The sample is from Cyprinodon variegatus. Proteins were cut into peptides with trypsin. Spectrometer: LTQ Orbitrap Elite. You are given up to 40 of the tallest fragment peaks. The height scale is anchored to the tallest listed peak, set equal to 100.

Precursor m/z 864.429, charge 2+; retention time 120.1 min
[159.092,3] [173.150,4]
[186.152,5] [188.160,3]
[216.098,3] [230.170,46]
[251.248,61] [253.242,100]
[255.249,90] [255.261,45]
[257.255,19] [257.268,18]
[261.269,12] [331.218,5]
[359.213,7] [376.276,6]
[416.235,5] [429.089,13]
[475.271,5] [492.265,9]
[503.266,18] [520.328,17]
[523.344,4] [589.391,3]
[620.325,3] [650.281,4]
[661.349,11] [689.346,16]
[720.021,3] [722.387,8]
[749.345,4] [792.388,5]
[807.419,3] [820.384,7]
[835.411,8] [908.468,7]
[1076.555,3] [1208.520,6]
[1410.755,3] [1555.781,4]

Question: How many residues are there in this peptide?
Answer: 11 residues in total.

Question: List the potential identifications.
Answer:
* (+229.16)-EGSWMWSDGSK(+229.16) 0.99

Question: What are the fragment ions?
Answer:
159.09	immonium W
230.17	cleaved tag
331.22	a1
359.21	b1
376.28	y1
416.24	b2
475.27	a3
503.27	b3
520.33	y3
661.35	a4
689.35	b4
722.39	y5
792.39	a5
820.38	b5
908.47	y6
1208.52	b8

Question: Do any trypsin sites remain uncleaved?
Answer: Count: 0.

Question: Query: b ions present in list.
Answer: b1, b2, b3, b4, b5 and b8.

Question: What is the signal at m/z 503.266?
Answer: Assignment for m/z 503.266: b3, i.e. the first 3 residues (EGS), charge 1+.